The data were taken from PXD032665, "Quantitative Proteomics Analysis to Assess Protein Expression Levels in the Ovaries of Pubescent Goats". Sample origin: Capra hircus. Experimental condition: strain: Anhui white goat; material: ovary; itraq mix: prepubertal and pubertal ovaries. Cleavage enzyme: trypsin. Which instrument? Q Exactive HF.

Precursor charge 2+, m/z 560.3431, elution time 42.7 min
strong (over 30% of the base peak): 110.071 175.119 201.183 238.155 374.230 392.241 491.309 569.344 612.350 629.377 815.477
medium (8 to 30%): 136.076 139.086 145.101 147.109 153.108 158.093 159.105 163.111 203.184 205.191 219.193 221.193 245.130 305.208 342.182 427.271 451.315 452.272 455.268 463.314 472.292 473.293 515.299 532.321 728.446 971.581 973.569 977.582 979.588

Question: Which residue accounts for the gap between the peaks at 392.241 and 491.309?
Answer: A gap of 99.068 fits valine (V), residue mass 99.068.

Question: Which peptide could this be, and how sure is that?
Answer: (+304.21)-SVPPFLR (very likely, 95%)

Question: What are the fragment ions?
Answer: 175.119: y1, 532.321: y4, 629.377: y5, 728.446: y6, 392.241: b1, 491.309: b2, 158.093: y1-NH3, 515.299: y4-NH3, 612.350: y5-NH3, 473.293: b2-H2O, 463.314: a2, 342.182: int(PPF), 455.268: int(PPFL)

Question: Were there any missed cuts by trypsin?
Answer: No.

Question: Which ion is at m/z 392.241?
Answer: The peak at m/z 392.241 is assigned to b1, which represents the first residue (S), charge 1+.

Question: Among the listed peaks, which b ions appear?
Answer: b1 and b2.